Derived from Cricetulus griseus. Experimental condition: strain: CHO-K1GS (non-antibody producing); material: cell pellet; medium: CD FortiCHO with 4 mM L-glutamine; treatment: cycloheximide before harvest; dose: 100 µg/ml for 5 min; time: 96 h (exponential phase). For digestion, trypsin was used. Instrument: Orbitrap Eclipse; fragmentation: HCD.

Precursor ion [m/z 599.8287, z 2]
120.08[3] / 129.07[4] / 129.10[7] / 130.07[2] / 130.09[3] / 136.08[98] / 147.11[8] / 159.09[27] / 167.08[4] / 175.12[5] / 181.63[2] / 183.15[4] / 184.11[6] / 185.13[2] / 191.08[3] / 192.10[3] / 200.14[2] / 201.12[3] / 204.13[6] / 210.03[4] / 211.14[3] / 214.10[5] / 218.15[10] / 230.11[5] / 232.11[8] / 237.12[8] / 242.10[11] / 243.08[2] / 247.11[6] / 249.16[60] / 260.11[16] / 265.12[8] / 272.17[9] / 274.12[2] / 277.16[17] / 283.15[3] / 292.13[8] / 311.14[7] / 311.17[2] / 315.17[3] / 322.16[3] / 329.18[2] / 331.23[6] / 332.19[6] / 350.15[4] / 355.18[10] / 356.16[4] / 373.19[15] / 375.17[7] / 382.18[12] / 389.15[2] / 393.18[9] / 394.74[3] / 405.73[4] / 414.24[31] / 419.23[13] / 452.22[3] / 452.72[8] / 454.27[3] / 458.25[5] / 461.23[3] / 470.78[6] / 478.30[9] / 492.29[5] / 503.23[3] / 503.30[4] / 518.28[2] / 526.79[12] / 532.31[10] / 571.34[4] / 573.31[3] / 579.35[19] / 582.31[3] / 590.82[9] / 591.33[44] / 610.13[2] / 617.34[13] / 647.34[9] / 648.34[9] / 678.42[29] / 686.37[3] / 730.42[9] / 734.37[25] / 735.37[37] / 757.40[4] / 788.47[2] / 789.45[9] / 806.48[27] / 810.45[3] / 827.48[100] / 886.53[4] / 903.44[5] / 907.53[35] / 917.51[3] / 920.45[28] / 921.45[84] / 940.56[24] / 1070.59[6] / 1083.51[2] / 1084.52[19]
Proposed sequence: GAYTQVTFLAK, high, 99%
Modifications: none | Chemical formula: C56H87N13O16 | Calculated monoisotopic mass: 1197.6394 Da | Precursor mass error: +2.9 ppm | Matched intensity: 29% | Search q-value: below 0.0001 | Neutral mass: 1197.643 Da
What each peak is: {"120.08": "imm. F", "129.07": "b2", "129.10": "y1-H2O", "130.09": "y1-NH3", "136.08": "imm. Y", "147.11": "y1", "200.14": "y2-H2O", "201.12": "y2-NH3", "218.15": "y2", "274.12": "b3-H2O", "292.13": "b3", "311.17": "int(TQV-H2O)", "329.18": "int(TQV)", "331.23": "y3", "375.17": "b4-H2O", "393.18": "b4", "394.74": "y7-H2O²⁺", "454.27": "y8²⁺", "478.30": "y4", "503.23": "b5-H2O", "526.79": "y9-H2O²⁺", "579.35": "y5", "590.82": "p-H2O²⁺", "678.42": "y6", "788.47": "y7-H2O", "789.45": "y7-NH3", "806.48": "y7", "907.53": "y8", "1070.59": "y9"}
Likely also present: IYWSDLSQGK, charge 2, m/z 598.80; its peaks: y2 204.13, b2 277.16, y3 332.19, y4 419.23, y5 532.31, y6 647.34, y7 734.37, y8 920.45, y9 1083.51